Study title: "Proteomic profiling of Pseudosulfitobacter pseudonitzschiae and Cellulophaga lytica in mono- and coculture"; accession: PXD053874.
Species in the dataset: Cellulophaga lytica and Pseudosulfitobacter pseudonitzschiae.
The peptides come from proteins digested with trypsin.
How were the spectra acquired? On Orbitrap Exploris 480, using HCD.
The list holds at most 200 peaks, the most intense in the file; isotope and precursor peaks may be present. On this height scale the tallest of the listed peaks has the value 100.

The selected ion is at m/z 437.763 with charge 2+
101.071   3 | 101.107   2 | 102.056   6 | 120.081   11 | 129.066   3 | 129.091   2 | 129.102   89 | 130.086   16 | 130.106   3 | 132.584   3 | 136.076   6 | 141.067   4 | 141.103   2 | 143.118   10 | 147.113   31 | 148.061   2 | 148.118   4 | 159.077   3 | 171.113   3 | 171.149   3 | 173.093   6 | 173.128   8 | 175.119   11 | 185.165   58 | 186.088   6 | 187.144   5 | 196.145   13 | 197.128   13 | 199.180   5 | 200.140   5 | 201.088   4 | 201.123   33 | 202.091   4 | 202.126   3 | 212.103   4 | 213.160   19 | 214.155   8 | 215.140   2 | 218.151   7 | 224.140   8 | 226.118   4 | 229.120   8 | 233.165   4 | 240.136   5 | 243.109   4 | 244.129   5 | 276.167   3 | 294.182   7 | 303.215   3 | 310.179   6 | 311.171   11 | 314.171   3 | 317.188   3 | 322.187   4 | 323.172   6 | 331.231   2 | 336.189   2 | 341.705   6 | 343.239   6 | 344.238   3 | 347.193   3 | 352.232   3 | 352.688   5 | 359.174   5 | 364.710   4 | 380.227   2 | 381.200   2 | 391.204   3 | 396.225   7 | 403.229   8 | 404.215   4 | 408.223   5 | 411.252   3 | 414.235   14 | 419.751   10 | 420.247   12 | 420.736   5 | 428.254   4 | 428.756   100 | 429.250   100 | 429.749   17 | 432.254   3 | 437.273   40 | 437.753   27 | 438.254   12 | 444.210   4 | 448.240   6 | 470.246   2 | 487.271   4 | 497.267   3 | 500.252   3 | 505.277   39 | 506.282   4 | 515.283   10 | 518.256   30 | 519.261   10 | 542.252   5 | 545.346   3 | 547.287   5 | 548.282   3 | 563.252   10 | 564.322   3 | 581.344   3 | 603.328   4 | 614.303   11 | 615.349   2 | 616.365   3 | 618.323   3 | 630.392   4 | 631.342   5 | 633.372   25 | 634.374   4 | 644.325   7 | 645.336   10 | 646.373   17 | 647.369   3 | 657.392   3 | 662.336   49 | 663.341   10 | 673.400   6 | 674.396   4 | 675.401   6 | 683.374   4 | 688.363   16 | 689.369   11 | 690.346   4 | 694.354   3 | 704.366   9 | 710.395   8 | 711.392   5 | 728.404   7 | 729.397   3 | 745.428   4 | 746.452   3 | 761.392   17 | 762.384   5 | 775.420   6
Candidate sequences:
#1 QIKPNFK (confidence 99%)
Mods: none
Chemical formula: C41H67N11O10
Explained intensity: 38%
Bond coverage: 6 of 6
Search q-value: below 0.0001
Protein: Isoleucine--tRNA ligase (ileS, F0REU4)
What each peak is: 101.071 is a1 | 101.107 is immonium K | 120.081 is immonium F | 129.102 is y1-H2O | 130.086 is y1-NH3 | 130.106 is y1-H2O M+1 | 147.113 is y1 | 148.118 is y1 M+1 | 214.155 is a2 | 224.140 is b2-H2O | 294.182 is y2 | 317.188 is y5++ | 352.232 is b3-H2O | 359.174 is internal PNF | 364.710 is b6++ | 391.204 is y3-NH3 | 408.223 is y3 | 428.756 is p-H2O++ | 429.250 is p-NH3++ | 429.749 is p-NH3++ M+1 | 505.277 is y4 | 506.282 is y4 M+1 | 564.322 is b5-NH3 | 581.344 is b5 | 633.372 is y5 | 634.374 is y5 M+1 | 710.395 is b6-H2O | 728.404 is b6 | 746.452 is y6
Probable second peptide in the scan: ANGIDVER, 2+, precursor 437.23. Ions: 175.119 is y1 | 186.088 is b2 | 243.109 is b3 | 403.229 is y3 | 518.256 is y4 | 631.342 is y5 | 688.363 is y6